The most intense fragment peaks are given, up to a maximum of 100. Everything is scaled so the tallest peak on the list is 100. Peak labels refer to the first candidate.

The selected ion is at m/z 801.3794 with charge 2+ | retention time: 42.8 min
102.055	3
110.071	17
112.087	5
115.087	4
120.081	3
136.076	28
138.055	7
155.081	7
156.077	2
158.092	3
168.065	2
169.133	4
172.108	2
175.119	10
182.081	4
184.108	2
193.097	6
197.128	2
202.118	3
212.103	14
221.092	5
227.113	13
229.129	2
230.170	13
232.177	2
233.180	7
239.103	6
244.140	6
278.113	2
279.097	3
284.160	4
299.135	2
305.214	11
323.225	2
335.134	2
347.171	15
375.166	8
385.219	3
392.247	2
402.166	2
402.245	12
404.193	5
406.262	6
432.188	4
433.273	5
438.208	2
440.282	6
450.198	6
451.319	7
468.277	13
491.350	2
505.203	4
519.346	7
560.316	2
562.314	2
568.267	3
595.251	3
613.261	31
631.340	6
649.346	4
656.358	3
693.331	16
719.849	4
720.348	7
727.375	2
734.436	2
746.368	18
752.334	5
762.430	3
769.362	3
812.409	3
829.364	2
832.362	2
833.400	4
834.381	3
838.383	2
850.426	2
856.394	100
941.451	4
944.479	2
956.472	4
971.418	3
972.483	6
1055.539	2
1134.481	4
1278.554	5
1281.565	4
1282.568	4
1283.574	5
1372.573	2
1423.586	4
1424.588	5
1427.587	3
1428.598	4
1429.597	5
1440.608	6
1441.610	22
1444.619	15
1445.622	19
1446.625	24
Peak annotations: 182.081 = y(1) +Y | 239.103 = y(2) +G | 402.166 = y(3) +Y | 613.261 = y(6) +PGG | 769.362 = y(7) +R | 856.394 = y(8) +S | 971.418 = y(9) +D | 1134.481 = y(10) +Y | 468.277 = b(1) +[TMTpro]-Y | 631.340 = b(2) +Y | 746.368 = b(3) +D | 833.400 = b(4) +S | 221.092 = y(2)-H2O | 752.334 = y(7)-NH3 | 838.383 = y(8)-H2O | 440.282 = a(1) | 212.103 = internal PGG | 278.113 = internal GGY | 335.134 = internal GGYG | 375.166 = internal PGGY | 432.188 = internal PGGYG | 112.087 = imm. R-NH3 | 136.076 = imm. Y | 305.214 = cleaved tag
Best match: [TMTpro]-YYDSRPGGYGY - secure
Formula: C68[13C]7H101N15[15N]2O22
Explained intensity: 41%
Cleavages seen: 8 of 10
Source protein: RNA-binding protein 3 (RBM3, P98179)
Protein positions: 117-127
Precursor neutral mass: 1600.744 Da
Termini: one end was not made by the enzyme

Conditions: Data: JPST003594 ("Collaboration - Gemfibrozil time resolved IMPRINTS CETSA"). Biological source: Homo sapiens. Enzyme: trypsin. Instrument and fragmentation method: Q Exactive, HCD.